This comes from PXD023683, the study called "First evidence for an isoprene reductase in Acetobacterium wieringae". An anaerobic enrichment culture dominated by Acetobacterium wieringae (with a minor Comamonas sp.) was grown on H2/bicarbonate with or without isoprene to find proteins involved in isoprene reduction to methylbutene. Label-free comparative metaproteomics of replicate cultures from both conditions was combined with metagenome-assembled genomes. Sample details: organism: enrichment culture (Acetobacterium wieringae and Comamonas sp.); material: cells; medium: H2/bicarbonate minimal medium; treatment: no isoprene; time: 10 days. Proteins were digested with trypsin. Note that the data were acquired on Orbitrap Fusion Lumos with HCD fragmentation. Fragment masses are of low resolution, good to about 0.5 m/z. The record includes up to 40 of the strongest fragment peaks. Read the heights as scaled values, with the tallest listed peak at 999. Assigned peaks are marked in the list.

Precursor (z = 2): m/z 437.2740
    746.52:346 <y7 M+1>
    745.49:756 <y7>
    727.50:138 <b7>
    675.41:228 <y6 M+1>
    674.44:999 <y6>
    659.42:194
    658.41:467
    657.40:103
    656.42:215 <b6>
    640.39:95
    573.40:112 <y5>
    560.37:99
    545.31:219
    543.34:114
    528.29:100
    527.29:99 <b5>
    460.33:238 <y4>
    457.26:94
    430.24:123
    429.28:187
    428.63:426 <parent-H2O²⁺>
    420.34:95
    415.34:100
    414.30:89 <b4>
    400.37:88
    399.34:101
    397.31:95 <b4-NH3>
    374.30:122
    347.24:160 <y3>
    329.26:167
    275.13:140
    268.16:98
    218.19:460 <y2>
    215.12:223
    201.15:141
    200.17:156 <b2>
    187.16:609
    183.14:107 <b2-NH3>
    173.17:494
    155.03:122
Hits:
  KATIIEAK	99%
Modifications: none
Elemental formula: C39H72N10O12
Backbone bonds with an ion: 7 of 7
Order not shown by the fragments: none